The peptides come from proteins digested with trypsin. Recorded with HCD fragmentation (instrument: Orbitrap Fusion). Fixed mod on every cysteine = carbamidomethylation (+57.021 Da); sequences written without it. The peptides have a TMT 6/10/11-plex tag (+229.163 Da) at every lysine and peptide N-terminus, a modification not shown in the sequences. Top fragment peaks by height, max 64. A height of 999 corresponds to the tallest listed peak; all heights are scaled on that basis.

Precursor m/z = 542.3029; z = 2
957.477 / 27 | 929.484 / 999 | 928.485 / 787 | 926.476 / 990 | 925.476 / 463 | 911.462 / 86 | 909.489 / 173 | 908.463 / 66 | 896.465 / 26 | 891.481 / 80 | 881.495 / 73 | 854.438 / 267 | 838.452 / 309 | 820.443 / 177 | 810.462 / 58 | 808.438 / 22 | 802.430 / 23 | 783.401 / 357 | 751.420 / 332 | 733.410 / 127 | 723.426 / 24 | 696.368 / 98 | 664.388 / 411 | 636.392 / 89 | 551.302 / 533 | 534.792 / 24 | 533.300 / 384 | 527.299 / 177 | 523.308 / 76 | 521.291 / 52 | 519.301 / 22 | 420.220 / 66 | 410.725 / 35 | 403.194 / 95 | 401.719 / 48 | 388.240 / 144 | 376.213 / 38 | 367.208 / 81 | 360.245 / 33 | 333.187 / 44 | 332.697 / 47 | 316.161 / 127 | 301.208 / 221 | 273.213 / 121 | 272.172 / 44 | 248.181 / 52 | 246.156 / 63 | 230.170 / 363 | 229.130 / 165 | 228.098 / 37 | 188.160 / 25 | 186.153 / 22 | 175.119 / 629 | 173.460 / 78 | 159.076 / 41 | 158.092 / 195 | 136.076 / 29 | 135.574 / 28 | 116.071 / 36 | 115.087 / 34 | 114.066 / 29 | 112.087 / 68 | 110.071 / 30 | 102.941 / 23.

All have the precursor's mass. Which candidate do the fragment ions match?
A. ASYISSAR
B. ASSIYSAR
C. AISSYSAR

Option A. Per candidate, the matched b and y ions number 14 for A, 10 for B and 8 for C.

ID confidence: confident
Assignments: 175.119 [y1]; 551.302 [b3]; 664.388 [b4]; 533.300 [y5]; 230.170 [whole tag]; 783.401 [y7]; 751.420 [b5]; 838.452 [b6]; 301.208 [b1]; 158.092 [y1-NH3]; 820.443 [b6-H2O]; 909.489 [b7]; 229.130 [y2-NH3]; 388.240 [b2]; 316.161 [y3-NH3]; 733.410 [b5-H2O]; 273.213 [a1]; 696.368 [y6]; 403.194 [y4-NH3]; 636.392 [a4]; 891.481 [b7-H2O]; 523.308 [a3]; 881.495 [a7]; 112.087 [imm. R-NH3]; 420.220 [y4]; 246.156 [y2]; 810.462 [a6]; 333.187 [y3]; 159.076 [internal SA]; 360.245 [a2]; 136.076 [imm. Y]; 723.426 [a5]